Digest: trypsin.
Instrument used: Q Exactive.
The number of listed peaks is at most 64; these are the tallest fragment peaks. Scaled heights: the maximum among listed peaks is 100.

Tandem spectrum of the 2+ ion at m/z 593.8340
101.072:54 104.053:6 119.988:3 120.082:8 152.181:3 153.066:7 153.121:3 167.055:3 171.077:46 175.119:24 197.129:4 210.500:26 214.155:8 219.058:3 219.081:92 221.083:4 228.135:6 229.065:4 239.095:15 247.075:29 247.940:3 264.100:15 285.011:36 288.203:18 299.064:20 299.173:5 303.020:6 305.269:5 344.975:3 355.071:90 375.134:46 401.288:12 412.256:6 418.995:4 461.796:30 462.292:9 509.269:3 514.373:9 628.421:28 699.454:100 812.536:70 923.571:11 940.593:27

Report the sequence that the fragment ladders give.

The precursor has m/z 593.8340 and charge 2+, which gives a neutral mass of 1185.653 Da.

y series, C-terminal residue first, counted from water plus a proton (19.018):
y1 175.119: +156.101 = R
y2 288.203: +113.084 = L/I
y3 401.288: +113.085 = L/I
y4 514.373: +113.085 = L/I
y5 628.421: +114.048 = N
y6 699.454: +71.033 = A
y7 812.536: +113.082 = L/I
y8 940.593: +128.057 = Q
Remaining mass between the last y ion and MH+: 246.07 = a gap consistent with D + M

b series read N-terminus first; origin at a proton (1.007):
b2 247.075: +246.068 = a gap consistent with D + M
b3 375.134: +128.059 = Q

These steps get as far as <gap 246.068>QLANLLLR, leaving the gaps open. Any L could be I.

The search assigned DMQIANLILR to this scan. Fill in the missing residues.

246.068 = DM (calculated 246.067)
Total: 1185.654 Da calculated, 1185.653 Da from the precursor.

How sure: very strong, 99%
What each peak is: immonium Q at 101.072, immonium M at 104.053, y1 at 175.119, a2 at 219.081, internal-NL at 228.135, b2-H2O at 229.065, b2 at 247.075, y2 at 288.203, internal-IAN at 299.173, b3 at 375.134, y3 at 401.288, internal-IANL at 412.256, y8-NH3^2 at 462.292, y4 at 514.373, y5 at 628.421, y6 at 699.454, y7 at 812.536, y8-NH3 at 923.571, y8 at 940.593